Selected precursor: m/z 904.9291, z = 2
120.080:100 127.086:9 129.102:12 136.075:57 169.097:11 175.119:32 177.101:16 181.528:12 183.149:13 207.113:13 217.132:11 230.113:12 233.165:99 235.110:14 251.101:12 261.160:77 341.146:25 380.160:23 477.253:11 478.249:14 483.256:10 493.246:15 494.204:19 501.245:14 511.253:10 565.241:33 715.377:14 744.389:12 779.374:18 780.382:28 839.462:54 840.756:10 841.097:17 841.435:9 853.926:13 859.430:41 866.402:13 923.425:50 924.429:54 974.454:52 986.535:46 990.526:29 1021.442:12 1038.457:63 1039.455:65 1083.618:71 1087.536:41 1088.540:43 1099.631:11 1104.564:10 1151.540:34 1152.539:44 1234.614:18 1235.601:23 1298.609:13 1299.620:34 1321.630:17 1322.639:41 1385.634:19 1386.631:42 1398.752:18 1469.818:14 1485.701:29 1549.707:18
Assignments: 175.119 [y1] | 494.204 [y4] | 565.241 [y5] | 779.374 [y7] | 866.402 [y8] | 923.425 [y9] | 1038.457 [y10] | 1151.540 [y11] | 1298.609 [y12] | 1385.634 [y13] | 261.160 [b2] | 511.253 [b4] | 501.245 [y5-64] | 715.377 [y7-64] | 859.430 [y9-64] | 974.454 [y10-64] | 1087.536 [y11-64] | 1234.614 [y12-64] | 493.246 [b4-18] | 233.165 [a2] | 120.080 [F immonium] | 136.075 [Y immonium] | 924.429 [y9+i] | 1039.455 [y10+i] | 1088.540 [y11-64+i] | 1152.539 [y11+i]
Plausible peptides:
1. FLYSFLDGSTIAGM(ox)DR [99%]
Modified residues: oxidation on M14 | Calculated mass: 1807.8451 Da | Mass error: -0.8 ppm | Bonds covered: 11 of 15 | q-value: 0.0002 | Source protein: G domain-containing protein (KIW84_061688, A0A9D5A791) | Position in protein: 596-611 | Organism: Pisum sativum | Order not shown by the fragments: F1-L2, T10-I11, G13-D15

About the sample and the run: In terms of species, the sample is from Lathyrus oleraceus. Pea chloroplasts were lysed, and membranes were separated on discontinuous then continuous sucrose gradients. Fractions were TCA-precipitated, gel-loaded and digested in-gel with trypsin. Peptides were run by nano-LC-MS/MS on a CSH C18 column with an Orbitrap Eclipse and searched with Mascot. Sample details: material: chloroplast membrane fraction; extract: sucrose gradient membrane fraction, in-gel tryptic digest. Protein cleavage by trypsin. Instrument = Orbitrap Eclipse.